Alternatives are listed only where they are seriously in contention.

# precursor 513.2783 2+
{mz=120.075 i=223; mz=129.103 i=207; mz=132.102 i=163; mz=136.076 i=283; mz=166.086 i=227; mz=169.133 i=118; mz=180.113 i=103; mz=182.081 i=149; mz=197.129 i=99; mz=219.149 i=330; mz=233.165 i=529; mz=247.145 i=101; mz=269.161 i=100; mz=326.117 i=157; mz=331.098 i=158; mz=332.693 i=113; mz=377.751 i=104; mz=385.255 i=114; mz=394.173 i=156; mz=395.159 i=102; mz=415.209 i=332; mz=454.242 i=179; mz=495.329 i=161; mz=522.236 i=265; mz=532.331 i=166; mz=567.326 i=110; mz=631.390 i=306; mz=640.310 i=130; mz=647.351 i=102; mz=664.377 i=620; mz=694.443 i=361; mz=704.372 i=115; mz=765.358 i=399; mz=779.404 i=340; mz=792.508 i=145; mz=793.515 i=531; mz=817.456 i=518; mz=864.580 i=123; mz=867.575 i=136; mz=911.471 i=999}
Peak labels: {"132.102": "y1+", "385.255": "y3+", "395.159": "b4+", "631.390": "y5+", "817.456": "y7+"}
Putative peptide: [-17.0265]-QPADVFPRL
Confidence: good, 90%
Modifications: cyclisation to pyroglutamate on the N-terminus; Error: +7.7 ppm; Bond coverage: 4 of 8

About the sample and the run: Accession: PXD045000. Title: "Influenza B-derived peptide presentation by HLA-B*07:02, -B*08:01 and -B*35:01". The biological material was derived from Homo sapiens. Recorded for this sample: strain: C1R.B*35:01; material: B-lymphoblastoid cells; genotype: transfected with HLA-B*35:01; treatment: uninfected; extract: HLA class I peptides immunopurified with W6/32 antibody; fraction: pool 4. Digestion protocol: none (no protease). Instrument used: Q Exactive.